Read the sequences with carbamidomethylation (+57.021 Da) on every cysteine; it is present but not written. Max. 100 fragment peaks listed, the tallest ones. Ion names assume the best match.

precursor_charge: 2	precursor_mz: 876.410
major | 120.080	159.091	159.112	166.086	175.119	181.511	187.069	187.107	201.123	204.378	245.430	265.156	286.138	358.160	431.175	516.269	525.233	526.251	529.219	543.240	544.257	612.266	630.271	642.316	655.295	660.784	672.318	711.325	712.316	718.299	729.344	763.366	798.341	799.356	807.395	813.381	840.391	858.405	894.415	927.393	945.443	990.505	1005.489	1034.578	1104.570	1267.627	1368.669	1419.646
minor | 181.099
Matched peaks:
Imm-F: 120.080
Imm-W: 159.091
a2: 159.112
y1: 166.086
b2: 187.107
y2: 265.156
int. SPT: 286.138
int. EDL: 358.160
b4: 431.175
b5-H2O: 526.251
int. PTENT: 543.240
b5: 544.257
b6-NH3: 655.295
b6: 672.318
y7: 807.395
b7-H2O: 840.391
b7: 858.405
y8: 894.415
b8: 945.443
y12-NH3: 1419.646
Hits:
1. SVEDLQWSPTENTVF (prob. 99%)
PTMs: none
Elemental formula: C78H114N18O28
Monoisotopic mass: 1750.8050 Da
Intensity explained: 40%
Bond coverage: 8 of 14
From protein: Glutamate-rich WD repeat-containing protein 1 (GRWD1, Q9BQ67)
Protein's organism: Homo sapiens
Measured neutral mass: 1750.805 Da
Residues the ladder does not order: S1-V2, E3-D4, P9-T13

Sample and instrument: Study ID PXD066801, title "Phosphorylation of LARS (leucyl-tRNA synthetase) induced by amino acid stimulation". Sample organism: Homo sapiens. The sample: strain: HEK293T; material: cells; genotype: overexpression of FLAG-tagged LARS; extract: anti-FLAG affinity purification, in-gel digest of LARS band. Peptides were produced with trypsin as the protease. Data acquired on Orbitrap Eclipse.